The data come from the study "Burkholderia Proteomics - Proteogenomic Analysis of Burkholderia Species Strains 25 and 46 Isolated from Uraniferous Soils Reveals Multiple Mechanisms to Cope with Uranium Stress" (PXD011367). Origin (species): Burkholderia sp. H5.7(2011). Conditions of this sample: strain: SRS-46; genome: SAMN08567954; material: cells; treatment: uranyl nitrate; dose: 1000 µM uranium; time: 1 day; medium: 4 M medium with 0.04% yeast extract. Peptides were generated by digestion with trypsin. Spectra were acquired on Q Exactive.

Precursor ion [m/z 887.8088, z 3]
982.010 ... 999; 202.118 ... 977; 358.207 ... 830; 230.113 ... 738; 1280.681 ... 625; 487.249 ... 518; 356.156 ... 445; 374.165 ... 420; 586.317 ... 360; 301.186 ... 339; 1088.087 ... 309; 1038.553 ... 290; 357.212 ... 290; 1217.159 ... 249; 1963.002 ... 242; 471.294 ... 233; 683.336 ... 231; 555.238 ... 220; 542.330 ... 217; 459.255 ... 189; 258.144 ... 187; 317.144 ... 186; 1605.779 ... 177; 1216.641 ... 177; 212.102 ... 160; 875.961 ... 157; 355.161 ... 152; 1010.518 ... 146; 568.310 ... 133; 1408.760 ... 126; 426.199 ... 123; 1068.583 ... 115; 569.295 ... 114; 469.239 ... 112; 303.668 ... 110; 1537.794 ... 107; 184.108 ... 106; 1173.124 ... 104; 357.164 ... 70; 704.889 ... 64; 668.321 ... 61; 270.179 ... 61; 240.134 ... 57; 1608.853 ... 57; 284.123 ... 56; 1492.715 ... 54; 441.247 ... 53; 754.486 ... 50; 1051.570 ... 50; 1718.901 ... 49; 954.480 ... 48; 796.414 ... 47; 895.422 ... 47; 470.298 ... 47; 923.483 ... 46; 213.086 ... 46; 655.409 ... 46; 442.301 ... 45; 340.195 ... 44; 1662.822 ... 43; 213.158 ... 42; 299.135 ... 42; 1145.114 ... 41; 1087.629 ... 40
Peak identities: a2 (202.118), b2-18 (212.102), int(PD) (213.086), int(IV) (213.158), b2 (230.113), int(EK-18) (240.134), int(EK) (258.144), int(GIV) (270.179), int(PDA) (284.123), b3-18 (299.135), y3 (301.186), b3 (317.144), y4-18 (340.195), int(PDAA) (355.161), b4-18 (356.156), int(SGIV) (357.212), y4 (358.207), b4 (374.165), int(PDAAA) (426.199), a5 (459.255), b5-18 (469.239), y5 (471.294), b5 (487.249), y6 (542.330), int(PDAAAE) (555.238), b6-18 (568.310), b6 (586.317), y7 (655.409), y14(2+) (704.889), y8 (754.486), y16-17(2+) (796.414), y18(2+) (875.961), b19(2+) (954.480), y20(2+) (982.010), y21(2+) (1038.553), y11-17 (1051.570), y22(2+) (1088.087), y24(2+) (1173.124), y25(2+) (1216.641), y13 (1280.681), y14 (1408.760), y15 (1537.794), y16 (1608.853), y20 (1963.002)
Rank 1: [+57.0215]-TASGIVIPDAAAEKPDQGEVLAIGPGK
Match confidence: 0.65
Other candidates: another sequence or form - 0.35
Precursor neutral mass: 2660.405 Da